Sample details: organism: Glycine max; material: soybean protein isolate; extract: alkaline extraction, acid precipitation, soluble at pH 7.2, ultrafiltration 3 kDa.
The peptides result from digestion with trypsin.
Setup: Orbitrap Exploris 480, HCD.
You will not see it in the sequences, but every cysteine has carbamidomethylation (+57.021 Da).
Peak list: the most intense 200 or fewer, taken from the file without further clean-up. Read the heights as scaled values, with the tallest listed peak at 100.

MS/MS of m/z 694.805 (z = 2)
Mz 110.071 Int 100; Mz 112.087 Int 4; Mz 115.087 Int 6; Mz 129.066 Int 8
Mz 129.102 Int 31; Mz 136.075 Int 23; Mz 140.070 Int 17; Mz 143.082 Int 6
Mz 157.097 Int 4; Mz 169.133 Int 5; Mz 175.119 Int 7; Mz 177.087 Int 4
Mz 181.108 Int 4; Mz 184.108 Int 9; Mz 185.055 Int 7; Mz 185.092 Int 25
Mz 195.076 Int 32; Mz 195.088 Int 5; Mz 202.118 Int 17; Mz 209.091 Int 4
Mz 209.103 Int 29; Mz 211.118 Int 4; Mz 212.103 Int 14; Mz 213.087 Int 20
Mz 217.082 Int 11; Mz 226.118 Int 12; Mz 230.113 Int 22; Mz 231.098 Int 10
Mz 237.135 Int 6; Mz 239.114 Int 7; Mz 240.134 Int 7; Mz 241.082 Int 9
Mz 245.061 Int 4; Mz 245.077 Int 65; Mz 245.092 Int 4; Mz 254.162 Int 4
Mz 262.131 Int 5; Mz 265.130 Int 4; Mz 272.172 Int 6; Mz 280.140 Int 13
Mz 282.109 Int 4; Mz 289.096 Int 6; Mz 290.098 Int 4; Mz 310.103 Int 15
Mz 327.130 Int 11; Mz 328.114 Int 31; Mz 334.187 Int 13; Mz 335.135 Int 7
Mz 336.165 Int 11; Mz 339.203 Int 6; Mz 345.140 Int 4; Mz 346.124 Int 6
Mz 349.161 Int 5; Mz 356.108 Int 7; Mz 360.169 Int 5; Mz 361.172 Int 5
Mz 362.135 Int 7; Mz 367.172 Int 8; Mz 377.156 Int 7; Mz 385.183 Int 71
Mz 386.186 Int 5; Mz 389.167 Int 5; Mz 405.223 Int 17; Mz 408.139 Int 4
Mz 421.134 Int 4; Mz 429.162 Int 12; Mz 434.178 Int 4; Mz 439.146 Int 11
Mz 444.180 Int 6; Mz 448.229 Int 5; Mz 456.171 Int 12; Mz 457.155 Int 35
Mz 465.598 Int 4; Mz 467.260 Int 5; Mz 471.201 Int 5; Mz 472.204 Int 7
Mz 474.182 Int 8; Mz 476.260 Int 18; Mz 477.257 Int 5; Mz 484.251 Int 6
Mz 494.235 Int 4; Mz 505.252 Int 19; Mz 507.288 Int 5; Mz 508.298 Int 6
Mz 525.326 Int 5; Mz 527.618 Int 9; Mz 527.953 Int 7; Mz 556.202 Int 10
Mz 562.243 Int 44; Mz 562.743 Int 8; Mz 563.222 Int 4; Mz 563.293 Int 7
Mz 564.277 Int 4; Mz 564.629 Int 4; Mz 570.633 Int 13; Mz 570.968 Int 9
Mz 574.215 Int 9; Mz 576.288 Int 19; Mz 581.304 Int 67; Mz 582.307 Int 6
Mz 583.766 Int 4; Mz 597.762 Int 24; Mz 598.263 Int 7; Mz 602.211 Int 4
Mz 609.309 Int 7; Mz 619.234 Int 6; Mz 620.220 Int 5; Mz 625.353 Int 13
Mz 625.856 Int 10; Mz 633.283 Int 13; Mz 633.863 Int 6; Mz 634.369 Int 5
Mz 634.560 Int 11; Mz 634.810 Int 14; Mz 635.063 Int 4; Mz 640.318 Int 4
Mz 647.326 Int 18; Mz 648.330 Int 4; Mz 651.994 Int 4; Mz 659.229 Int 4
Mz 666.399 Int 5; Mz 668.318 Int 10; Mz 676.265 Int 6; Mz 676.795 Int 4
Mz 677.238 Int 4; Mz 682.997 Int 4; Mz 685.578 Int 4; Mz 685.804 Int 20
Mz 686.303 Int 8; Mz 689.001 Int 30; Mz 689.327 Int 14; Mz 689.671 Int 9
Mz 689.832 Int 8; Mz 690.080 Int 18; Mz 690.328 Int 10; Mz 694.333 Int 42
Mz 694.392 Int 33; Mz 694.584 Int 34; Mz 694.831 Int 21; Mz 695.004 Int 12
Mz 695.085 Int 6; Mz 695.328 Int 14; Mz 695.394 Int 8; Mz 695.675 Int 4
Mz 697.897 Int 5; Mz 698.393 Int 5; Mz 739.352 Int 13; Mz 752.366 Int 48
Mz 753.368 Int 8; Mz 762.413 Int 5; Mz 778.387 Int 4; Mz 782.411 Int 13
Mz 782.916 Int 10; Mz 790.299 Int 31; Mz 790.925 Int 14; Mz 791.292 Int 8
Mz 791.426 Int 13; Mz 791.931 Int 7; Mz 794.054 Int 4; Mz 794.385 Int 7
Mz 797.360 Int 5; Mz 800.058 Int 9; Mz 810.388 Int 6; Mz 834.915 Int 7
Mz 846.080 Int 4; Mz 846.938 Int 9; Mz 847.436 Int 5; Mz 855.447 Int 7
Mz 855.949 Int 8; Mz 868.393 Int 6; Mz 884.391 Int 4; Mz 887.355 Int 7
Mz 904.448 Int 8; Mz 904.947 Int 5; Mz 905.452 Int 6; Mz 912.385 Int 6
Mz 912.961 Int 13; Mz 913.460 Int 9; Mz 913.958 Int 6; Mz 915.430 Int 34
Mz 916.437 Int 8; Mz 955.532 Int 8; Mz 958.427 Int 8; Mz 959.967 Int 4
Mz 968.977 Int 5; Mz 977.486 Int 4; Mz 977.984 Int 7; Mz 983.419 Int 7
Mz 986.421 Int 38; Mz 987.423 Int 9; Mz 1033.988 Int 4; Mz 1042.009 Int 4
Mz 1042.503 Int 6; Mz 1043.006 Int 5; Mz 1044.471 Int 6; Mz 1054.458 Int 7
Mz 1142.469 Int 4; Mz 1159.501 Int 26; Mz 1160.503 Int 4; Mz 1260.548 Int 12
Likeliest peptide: QTDEYGNPVHAAS
Reliability: confident, 99%
PTMs: none; Formula: C58H85N17O23; Explained intensity: 46%; Stretches of unproven order: G6-N7, H10-A11, A12-S13
Identified fragments:
imm. H: 110.071
y4: 385.183
y6: 581.304
internal-DE: 245.077
y8: 752.366
b10-H2O 2+: 562.243
b9-H2O: 986.421
b4-NH3: 457.155
y9: 915.430
b7-H2O: 790.299
b3-NH3: 328.114
internal-HA: 209.103
y11: 1159.501
b11-H2O 2+: 597.762
imm. Y: 136.075
b2: 230.113
prec-H2O 2+: 685.804
b2-NH3: 213.087
internal-PVHAA: 476.260
a2: 202.118
internal-PVHA: 405.223
b2-H2O: 212.103
b12-H2O 2+: 633.283
internal-HAA: 280.140
internal-PVH: 334.187
y12: 1260.548
b4-H2O: 456.171
b3-H2O: 327.130
internal-TD: 217.082
b9-H2O M+1: 987.423
b10-H2O 2+ M+1: 562.743
b4: 474.182
y9 M+1: 916.437
prec-H2O 2+ M+1: 686.303
y8 M+1: 753.368
y4-H2O: 367.172
b8-H2O: 887.355
y6-H2O: 563.293
b11-H2O 2+ M+1: 598.263
internal-YGN: 335.135
y10: 1044.471
internal-AA: 143.082
internal-VH: 237.135
b5-H2O: 619.234
internal-TDE: 346.124
internal-AA-CO: 115.087
y5: 484.251
y6 M+1: 582.307
b5-NH3: 620.220
y4 M+1: 386.186
internal-NPVH: 448.229
internal-HA-CO: 181.108
y11 M+1: 1160.503
b3: 345.140
b6-NH3: 677.238
y11-NH3: 1142.469
y2: 177.087
internal-DEY: 408.139